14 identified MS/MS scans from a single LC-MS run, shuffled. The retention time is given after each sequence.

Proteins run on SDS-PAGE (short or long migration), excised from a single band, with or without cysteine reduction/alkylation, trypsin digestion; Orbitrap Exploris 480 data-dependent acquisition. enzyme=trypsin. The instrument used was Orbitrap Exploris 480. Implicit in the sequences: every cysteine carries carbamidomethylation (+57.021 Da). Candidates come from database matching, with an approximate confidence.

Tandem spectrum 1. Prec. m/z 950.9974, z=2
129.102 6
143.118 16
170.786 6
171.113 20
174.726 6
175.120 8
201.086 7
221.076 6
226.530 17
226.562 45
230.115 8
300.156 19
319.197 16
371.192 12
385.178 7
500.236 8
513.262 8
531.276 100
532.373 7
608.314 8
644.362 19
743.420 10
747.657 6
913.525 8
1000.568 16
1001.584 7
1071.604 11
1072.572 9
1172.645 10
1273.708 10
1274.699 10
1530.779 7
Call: AVEAEQTTASGLVIPDTAK - 99%
Peak assignments: 531.276 [y5], 171.113 [b2], 300.156 [b3], 644.362 [y6], 319.197 [y3], 143.118 [a2], 1000.568 [y10], 371.192 [b4], 1071.604 [y11], 1172.645 [y12], 743.420 [y7], 1273.708 [y13], 913.525 [y9], 513.262 [y5-18], 230.115 [internal QT], 500.236 [b5], 201.086 [internal EA], 129.102 [y1-18]
RT: 55.0 min

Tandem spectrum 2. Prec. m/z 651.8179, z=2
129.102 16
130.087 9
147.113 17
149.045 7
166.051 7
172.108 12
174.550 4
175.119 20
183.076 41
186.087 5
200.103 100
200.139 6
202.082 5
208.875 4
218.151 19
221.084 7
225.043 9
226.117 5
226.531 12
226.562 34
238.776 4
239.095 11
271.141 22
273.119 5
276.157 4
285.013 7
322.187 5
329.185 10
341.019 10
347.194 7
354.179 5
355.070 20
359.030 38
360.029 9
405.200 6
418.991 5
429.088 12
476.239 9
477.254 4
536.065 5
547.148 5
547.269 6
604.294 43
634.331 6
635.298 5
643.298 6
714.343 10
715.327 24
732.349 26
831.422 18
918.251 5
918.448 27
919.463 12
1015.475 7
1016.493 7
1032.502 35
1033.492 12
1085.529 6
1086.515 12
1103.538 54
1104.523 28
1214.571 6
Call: AQANSVQGAEEAK - 99%
Peak assignments: 200.103 [b2], 1103.538 [y11], 604.294 [y6], 183.076 [b2-17], 1032.502 [y10], 918.448 [y9], 732.349 [y7], 715.327 [y7-17], 271.141 [b3], 218.151 [y2], 831.422 [y8], 147.113 [y1], 129.102 [y1-18], 172.108 [a2], 1086.515 [y11-17], 329.185 [y3-18], 714.343 [y7-18], 476.239 [y4], 130.087 [y1-17], 1015.475 [y10-17], 347.194 [y3], 1214.571 [y12-17], 1085.529 [y11-18], 200.139 [y2-18], 547.269 [y5], 643.298 [precursor-17^2], 273.119 [internal ANS], 186.087 [internal AN], 202.082 [internal NS]
RT: 13.0 min

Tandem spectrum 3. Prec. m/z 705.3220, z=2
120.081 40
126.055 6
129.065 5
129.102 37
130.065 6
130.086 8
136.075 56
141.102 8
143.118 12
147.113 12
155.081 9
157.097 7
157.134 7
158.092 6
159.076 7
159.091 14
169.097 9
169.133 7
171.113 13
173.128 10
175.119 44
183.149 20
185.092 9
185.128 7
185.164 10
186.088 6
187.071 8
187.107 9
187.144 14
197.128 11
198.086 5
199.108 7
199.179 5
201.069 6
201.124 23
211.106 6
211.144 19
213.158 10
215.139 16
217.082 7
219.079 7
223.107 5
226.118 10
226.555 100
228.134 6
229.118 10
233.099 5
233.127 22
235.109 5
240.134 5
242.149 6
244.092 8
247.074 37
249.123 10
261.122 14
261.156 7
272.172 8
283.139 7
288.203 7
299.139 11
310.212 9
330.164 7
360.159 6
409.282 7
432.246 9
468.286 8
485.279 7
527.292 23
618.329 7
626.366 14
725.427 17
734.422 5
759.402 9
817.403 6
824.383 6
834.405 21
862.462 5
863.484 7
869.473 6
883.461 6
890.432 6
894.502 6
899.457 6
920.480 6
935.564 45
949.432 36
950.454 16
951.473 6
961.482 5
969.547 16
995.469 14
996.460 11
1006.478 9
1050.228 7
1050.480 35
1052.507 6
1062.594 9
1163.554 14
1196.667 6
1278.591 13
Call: MDLTDESWSAVR - 99%
Peak assignments: 175.119 [y1], 247.074 [b2], 949.432 [y8], 1050.480 [y9], 834.405 [y7], 159.091 [immonium W], 1163.554 [y10], 1278.591 [y11], 618.329 [y5], 219.079 [a2], 360.159 [b3], 158.092 [y1-17]
RT: 66.6 min

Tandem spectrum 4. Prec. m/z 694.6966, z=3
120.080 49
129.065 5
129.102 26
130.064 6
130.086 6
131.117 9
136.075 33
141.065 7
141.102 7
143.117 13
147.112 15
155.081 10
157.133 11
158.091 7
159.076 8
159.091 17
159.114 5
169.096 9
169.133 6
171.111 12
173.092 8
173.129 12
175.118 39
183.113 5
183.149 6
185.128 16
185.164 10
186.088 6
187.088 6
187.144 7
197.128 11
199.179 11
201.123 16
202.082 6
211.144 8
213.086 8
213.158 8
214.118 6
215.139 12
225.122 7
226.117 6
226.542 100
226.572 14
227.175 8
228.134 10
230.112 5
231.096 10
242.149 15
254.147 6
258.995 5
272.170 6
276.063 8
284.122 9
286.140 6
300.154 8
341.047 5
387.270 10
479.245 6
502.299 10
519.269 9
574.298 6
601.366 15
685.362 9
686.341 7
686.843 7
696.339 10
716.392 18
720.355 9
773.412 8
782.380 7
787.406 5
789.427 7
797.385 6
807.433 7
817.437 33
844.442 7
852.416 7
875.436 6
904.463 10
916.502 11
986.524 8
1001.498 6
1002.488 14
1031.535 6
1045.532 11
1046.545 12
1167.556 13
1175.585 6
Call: IQVEHTVTEEVTDVDLVR - 99%
Peak assignments: 175.118 [y1], 817.437 [y7], 716.392 [y6], 601.366 [y5], 242.149 [b2], 916.502 [y8], 387.270 [y3], 502.299 [y4], 519.269 [b9^2], 158.091 [y1-17], 225.122 [b2-17], 789.427 [b7-18], 807.433 [b7], 782.380 [b14-17^2]
RT: 63.2 min

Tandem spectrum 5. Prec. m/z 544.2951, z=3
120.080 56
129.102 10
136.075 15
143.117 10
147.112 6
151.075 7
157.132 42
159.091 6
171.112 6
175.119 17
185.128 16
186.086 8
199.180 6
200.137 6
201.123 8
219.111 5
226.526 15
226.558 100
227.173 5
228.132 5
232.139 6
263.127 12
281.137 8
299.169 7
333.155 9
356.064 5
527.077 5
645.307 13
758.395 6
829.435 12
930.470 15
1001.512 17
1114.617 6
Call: AIFANLATALFEHGR - 99%
Peak assignments: 120.080 [immonium F], 157.132 [a2], 175.119 [y1], 1001.512 [y9], 185.128 [b2], 930.470 [y8], 645.307 [y5], 829.435 [y7], 333.155 [internal FAN], 186.086 [internal AN], 299.169 [internal ANL], 758.395 [y6], 200.137 [internal NL-28], 1114.617 [y10], 232.139 [y2], 228.132 [internal NL], 219.111 [internal FA]
RT: 88.3 min

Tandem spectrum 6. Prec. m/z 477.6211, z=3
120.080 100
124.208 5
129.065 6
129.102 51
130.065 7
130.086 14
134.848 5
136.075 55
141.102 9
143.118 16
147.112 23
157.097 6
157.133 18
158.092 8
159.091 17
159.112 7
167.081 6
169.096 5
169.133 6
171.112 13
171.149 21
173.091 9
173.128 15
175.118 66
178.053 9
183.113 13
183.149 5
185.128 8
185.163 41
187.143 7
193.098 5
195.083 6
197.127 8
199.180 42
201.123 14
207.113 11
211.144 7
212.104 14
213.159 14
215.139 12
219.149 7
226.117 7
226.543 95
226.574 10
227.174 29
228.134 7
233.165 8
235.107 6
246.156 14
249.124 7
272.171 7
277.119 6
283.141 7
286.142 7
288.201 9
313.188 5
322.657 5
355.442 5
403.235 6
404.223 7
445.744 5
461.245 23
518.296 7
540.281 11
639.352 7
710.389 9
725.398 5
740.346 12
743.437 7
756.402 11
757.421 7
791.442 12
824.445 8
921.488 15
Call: LLLVAPNAVHVER - 99%
Peak assignments: 175.118 [y1], 199.180 [a2], 227.174 [b2], 461.245 [y8^2], 921.488 [y8], 540.281 [y4], 710.389 [y6], 158.092 [y1-17], 824.445 [y7], 639.352 [y5], 283.141 [internal APN], 403.235 [y3]
RT: 54.0 min

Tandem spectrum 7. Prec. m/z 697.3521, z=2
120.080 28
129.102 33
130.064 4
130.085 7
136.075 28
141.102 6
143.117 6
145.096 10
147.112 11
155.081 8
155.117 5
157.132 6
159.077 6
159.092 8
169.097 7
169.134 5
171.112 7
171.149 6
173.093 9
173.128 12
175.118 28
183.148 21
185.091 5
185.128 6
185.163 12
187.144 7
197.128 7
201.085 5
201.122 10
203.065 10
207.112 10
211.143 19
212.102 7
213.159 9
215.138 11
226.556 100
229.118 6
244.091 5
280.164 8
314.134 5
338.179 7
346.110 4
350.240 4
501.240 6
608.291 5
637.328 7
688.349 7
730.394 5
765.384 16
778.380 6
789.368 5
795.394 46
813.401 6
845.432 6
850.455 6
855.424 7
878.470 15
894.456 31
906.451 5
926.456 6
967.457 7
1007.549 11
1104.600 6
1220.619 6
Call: SDSPLVGTGIEYR - 99%
Peak assignments: 795.394 [y7], 894.456 [y8], 136.075 [immonium Y], 175.118 [y1], 1007.549 [y9], 203.065 [b2], 688.349 [precursor-18^2], 338.179 [y2], 637.328 [y5], 1104.600 [y10], 778.380 [y7-17]
RT: 54.1 min

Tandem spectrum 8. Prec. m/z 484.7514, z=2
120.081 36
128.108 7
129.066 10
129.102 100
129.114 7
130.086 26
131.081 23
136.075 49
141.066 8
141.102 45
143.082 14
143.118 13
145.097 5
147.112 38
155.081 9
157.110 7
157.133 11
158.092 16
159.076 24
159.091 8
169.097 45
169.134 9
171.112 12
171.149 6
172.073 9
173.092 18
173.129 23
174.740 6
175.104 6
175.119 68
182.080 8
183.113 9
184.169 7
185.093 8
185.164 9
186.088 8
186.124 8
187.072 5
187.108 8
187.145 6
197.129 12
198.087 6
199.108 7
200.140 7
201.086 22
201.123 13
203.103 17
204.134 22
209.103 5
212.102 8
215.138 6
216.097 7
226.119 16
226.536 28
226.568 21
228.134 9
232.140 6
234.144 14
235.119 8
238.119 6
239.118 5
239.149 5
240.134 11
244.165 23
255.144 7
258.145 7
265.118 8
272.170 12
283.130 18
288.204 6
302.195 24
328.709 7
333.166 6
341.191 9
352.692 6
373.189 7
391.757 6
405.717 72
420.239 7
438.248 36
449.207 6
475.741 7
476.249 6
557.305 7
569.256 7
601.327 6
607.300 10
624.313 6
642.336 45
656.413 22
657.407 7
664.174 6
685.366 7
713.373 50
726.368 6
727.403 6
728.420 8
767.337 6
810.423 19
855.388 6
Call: GTPAGFPHGK - 99%
Peak assignments: 129.102 [y1-18], 405.717 [y8^2], 713.373 [y7], 642.336 [y6], 147.112 [y1], 120.081 [immonium F], 438.248 [y4], 130.086 [y1-17], 159.076 [b2], 131.081 [a2], 204.134 [y2], 810.423 [y8], 226.119 [internal PAG], 607.300 [internal PAGFPH], 341.191 [y3], 228.134 [a3], 186.124 [y2-18], 141.066 [b2-18], 187.108 [y2-17], 475.741 [precursor-18^2], 373.189 [internal PAGF], 238.119 [b3-18]
RT: 15.3 min

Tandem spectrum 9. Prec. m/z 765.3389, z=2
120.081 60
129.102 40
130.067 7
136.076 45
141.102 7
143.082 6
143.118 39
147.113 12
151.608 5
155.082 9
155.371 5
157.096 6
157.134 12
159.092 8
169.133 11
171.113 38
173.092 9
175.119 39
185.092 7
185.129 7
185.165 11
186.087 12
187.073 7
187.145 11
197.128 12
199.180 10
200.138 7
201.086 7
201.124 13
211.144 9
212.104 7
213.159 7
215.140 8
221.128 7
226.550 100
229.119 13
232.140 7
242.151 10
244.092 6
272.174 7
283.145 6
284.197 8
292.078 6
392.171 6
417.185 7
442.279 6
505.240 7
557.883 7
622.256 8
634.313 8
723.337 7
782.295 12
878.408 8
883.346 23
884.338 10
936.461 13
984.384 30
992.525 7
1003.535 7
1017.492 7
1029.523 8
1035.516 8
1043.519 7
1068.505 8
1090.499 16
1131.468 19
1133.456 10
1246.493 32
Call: GILDFTTCTECGR - 99%
Peak assignments: 120.081 [immonium F], 175.119 [y1], 143.118 [a2], 171.113 [b2], 1246.493 [y10], 984.384 [y8], 883.346 [y7], 1131.468 [y9], 782.295 [y6], 284.197 [b3], 622.256 [y5], 232.140 [y2], 392.171 [y3]
RT: 68.7 min

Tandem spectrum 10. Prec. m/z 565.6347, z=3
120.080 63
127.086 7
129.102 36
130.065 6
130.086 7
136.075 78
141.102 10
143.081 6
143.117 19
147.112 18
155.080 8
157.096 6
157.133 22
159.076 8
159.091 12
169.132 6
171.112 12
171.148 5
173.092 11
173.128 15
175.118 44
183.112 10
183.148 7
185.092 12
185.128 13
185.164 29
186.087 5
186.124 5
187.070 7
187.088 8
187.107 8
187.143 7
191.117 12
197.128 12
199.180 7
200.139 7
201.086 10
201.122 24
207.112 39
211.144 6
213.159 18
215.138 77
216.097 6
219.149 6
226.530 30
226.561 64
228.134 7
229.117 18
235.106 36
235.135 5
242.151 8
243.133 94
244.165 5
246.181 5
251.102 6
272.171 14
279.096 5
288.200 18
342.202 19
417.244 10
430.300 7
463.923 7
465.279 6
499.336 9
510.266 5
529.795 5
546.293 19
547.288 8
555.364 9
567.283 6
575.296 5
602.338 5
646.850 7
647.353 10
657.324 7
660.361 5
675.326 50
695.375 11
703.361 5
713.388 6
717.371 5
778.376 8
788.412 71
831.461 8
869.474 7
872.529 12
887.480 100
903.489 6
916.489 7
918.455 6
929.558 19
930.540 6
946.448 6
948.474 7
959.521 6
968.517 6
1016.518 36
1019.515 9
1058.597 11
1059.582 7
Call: YAAPSFEGPYIVKPR - 99%
Peak assignments: 136.075 [immonium Y], 120.080 [immonium F], 175.118 [y1], 207.112 [a2], 235.106 [b2], 929.558 [y8], 272.171 [y2], 872.529 [y7], 695.375 [y12^2], 1058.597 [y9], 647.353 [y11^2+i], 499.336 [y4], 463.923 [y12^3], 646.850 [y11^2], 465.279 [y8^2], 703.361 [b13-18^2], 529.795 [y9^2]
RT: 57.5 min

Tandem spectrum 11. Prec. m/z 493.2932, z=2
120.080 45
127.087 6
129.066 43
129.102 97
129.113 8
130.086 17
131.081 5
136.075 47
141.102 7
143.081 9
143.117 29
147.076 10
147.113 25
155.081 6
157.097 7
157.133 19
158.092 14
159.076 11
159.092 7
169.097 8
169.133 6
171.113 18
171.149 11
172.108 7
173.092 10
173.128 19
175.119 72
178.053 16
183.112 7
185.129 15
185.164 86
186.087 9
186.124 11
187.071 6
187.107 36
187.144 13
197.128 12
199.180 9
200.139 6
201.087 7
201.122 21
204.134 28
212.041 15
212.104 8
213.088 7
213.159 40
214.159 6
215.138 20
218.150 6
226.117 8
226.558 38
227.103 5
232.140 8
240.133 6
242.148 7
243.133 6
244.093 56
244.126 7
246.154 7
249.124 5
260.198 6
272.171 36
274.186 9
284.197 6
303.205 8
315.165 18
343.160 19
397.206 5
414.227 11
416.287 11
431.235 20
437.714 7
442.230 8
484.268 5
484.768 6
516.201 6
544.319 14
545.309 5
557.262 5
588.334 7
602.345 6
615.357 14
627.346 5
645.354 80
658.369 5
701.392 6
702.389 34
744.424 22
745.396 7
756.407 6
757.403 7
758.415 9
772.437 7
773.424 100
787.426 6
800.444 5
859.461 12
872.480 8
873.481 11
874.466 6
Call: LVASAIANAR - 99%
Peak assignments: 773.424 [y8], 185.164 [a2], 175.119 [y1], 213.159 [b2], 702.389 [y7], 431.235 [y4], 615.357 [y6], 544.319 [y5], 158.092 [y1-17], 129.113 [immonium R], 246.154 [y2], 284.197 [b3]
RT: 28.7 min

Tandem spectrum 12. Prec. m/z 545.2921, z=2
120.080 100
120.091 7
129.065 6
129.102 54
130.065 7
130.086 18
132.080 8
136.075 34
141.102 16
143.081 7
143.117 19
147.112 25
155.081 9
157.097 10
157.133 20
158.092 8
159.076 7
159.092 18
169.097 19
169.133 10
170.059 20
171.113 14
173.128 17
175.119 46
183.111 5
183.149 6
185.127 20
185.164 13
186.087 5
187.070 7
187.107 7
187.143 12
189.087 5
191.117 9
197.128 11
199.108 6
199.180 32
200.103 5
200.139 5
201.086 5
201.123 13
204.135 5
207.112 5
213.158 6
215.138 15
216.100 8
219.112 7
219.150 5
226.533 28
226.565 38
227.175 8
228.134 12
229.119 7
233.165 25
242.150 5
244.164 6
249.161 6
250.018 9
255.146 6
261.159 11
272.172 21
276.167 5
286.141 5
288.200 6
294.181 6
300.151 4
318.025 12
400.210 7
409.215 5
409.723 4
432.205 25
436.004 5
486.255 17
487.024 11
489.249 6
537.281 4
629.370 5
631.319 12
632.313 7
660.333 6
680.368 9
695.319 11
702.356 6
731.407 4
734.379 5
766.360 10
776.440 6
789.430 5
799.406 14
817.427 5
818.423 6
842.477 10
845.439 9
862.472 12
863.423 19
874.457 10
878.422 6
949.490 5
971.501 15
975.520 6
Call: LIPAFM[Oxidation]EPR - 95%
Peak assignments: 120.080 [immonium F], 175.119 [y1], 199.180 [a2], 432.205 [y7^2], 272.172 [y2], 863.423 [y7], 799.406 [y7-64], 631.319 [y5-64], 695.319 [y5], 766.360 [y6], 227.175 [b2], 158.092 [y1-17], 400.210 [y7-64^2], 702.356 [y6-64], 255.146 [y2-17], 818.423 [b7]
Another precursor seems to contribute: FIIADTPGHIQYTR/3 at m/z 544.62, with 261.159 [b2], 276.167 [y2], 680.368 [y5], 817.427 [y6], 874.457 [y7], 971.501 [y8]
RT: 52.8 min

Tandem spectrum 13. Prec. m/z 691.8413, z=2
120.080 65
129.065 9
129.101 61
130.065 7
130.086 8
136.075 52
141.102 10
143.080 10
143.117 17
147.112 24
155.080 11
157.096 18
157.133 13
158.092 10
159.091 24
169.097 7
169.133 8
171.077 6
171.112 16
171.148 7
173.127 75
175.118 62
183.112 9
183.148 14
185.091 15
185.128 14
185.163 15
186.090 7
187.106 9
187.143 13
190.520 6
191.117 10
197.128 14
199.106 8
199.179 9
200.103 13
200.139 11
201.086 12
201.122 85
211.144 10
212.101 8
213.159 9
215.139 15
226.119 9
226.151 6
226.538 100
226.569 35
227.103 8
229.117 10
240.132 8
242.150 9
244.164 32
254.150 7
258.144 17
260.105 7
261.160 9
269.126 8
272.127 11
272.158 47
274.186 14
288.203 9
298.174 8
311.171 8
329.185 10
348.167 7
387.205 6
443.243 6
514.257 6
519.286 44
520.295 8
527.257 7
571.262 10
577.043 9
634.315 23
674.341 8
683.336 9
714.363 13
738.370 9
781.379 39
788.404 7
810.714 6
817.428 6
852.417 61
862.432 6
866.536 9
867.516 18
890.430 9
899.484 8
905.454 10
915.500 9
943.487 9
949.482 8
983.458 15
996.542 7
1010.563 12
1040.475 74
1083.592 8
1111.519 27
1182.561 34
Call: SLAAGMAFDGSSIR - 99%
Peak assignments: 201.122 [b2], 173.127 [a2], 1040.475 [y10], 120.080 [immonium F], 175.118 [y1], 852.417 [y8], 272.158 [b3], 519.286 [y5], 781.379 [y7], 1182.561 [y12], 244.164 [a3], 1111.519 [y11], 634.315 [y6], 983.458 [y9], 185.128 [internal LA], 157.133 [internal LA-28], 200.103 [internal AAG], 158.092 [y1-17], 143.080 [internal AA], 129.065 [internal AG], 288.203 [y2], 183.112 [b2-18], 260.105 [internal AGM], 254.150 [b3-18]
RT: 60.5 min

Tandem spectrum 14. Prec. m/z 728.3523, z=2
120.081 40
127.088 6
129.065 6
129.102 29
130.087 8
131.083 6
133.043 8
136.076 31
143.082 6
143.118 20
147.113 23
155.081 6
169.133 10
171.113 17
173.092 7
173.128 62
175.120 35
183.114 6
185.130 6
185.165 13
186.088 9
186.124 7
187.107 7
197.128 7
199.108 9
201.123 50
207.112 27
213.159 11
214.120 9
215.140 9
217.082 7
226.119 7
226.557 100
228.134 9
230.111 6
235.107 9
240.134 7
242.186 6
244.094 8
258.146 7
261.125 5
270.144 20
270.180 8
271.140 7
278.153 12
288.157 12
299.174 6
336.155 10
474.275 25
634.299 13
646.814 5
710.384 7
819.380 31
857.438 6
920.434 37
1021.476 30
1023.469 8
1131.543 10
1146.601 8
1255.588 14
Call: SLSFTTGQCPVMK - 99%
Peak assignments: 173.128 [a2], 201.123 [b2], 120.081 [immonium F], 920.434 [y8], 819.380 [y7], 1021.476 [y9], 129.102 [y1-18], 207.112 [internal SF-28], 474.275 [y4], 147.113 [y1], 270.144 [b3-18], 1255.588 [y11], 634.299 [y5], 288.157 [b3], 278.153 [y2], 169.133 [internal PV-28], 336.155 [internal SFT], 186.088 [internal GQ], 235.107 [internal SF], 133.043 [immonium C(cam)], 130.087 [y1-17], 197.128 [internal PV], 183.114 [b2-18], 261.125 [y2-17]
RT: 52.5 min